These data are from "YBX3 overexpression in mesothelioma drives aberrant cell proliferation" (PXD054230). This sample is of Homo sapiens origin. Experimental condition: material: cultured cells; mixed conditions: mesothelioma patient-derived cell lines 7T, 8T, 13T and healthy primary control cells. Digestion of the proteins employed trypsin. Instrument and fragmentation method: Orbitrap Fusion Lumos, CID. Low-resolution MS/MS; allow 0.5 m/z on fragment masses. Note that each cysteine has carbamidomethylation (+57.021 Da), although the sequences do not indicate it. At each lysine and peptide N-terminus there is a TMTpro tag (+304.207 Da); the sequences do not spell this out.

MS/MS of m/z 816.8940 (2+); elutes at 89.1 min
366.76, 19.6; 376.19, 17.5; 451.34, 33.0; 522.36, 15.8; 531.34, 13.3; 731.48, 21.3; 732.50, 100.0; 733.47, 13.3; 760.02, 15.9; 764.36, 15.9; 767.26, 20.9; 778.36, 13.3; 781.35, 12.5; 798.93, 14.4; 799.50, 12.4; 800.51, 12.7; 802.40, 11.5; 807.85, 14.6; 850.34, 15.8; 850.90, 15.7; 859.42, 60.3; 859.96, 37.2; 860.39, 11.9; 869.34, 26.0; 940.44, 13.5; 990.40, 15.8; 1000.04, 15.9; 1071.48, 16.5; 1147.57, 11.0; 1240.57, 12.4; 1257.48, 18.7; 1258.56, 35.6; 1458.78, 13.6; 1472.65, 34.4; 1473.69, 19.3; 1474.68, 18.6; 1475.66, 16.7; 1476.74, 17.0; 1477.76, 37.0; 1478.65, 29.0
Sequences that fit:
* AWMAFMSEAER 99%
Modifications: only the fixed ones
Elemental formula: C66[13C]7H110N16[15N]2O20S2
From protein: Protein kinase C and casein kinase substrate in neurons protein 2 (PACSIN2, Q9UNF0)
Residues: 82-92
Order not fixed by the main ion series: F5-E8, A9-E10
Peak annotations:
b1: 376.19
b4: 764.36
p-H2O++: 807.85
y7: 869.34
y8: 940.44
y9: 1071.48
b8-H2O: 1240.57
y10: 1257.48
b8: 1258.56
b10: 1458.78